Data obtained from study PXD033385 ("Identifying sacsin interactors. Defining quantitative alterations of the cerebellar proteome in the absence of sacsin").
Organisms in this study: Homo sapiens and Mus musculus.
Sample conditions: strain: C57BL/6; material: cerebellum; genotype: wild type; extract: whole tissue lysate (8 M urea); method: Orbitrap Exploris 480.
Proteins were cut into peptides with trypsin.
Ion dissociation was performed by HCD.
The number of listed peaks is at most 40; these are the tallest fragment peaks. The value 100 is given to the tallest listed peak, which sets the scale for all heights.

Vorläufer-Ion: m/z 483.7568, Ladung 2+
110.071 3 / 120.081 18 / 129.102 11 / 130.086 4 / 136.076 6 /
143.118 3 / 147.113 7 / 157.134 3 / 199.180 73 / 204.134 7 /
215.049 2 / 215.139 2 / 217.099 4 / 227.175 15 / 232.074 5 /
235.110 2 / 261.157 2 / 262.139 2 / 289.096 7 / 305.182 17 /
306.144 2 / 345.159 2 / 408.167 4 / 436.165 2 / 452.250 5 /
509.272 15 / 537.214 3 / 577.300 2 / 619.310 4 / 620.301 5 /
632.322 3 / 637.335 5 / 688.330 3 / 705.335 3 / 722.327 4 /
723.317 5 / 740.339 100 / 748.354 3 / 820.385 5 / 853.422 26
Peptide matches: {"IICQGFTGK": "99%"}
Chemical formula: C43H71N11O12S; Theoretical neutral mass: 965.5004 Da; Share of listed intensity explained: 86%; Cleavages seen: 8 of 8; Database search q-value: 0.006; Precursor neutral mass: 965.499 Da
What each peak is:
| m/z | ion |
|---|---|
| 120.08 | imm(F) |
| 129.10 | y1-H2O+ |
| 130.09 | y1-NH3+ |
| 147.11 | y1+ |
| 199.18 | a2+ |
| 204.13 | y2+ |
| 217.10 | int. IC |
| 227.18 | b2+ |
| 232.07 | int. CQ |
| 289.10 | int. CQG |
| 305.18 | y3+ |
| 306.14 | int. GFT |
| 345.16 | int. ICQ |
| 436.17 | int. CQGF |
| 452.25 | y4+ |
| 509.27 | y5+ |
| 620.30 | y6-NH3+ |
| 637.34 | y6+ |
| 722.33 | y7-H2O+ |
| 723.32 | y7-NH3+ |
| 740.34 | y7+ |
| 853.42 | y8+ |